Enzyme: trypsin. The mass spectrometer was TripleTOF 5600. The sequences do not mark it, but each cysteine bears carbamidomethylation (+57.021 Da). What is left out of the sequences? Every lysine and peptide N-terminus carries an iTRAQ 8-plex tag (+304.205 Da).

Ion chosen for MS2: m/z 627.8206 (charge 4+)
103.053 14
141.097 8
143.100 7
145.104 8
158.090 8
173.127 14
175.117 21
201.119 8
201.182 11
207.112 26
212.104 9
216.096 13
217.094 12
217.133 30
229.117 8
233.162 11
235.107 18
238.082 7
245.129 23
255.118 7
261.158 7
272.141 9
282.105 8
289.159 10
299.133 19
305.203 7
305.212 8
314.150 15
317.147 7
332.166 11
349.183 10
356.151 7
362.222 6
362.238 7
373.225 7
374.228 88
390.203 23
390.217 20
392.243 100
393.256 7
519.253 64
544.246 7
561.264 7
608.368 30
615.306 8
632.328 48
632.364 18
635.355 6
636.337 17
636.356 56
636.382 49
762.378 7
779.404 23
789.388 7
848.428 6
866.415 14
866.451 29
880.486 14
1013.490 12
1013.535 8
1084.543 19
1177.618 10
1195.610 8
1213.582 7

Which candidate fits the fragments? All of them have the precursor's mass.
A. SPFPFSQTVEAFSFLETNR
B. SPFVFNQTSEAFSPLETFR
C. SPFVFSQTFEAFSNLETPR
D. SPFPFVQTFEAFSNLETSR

A.

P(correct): 0.99
Peak annotations: 158.090 y1-NH3 | 175.117 y1 | 207.112 internal-FS-CO | 216.096 internal-SQ | 217.133 internal-PF-CO | 229.117 internal-VE | 233.162 internal-FL-CO | 235.107 internal-FS | 245.129 internal-PF | 261.158 internal-FL | 289.159 y2 | 299.133 internal-SQT-H2O | 305.212 intact tag | 317.147 internal-SQT | 390.203 y3 | 392.243 b1 | 519.253 y4 | 561.264 internal-PFSQT | 608.368 a3 | 615.306 y5-NH3 | 632.328 y5 | 636.356 b3 | 762.378 y6-NH3 | 779.404 y6 | 848.428 y7-H2O | 866.451 y7 | 880.486 b5 | 1013.490 y8 | 1084.543 y9 | 1213.582 y10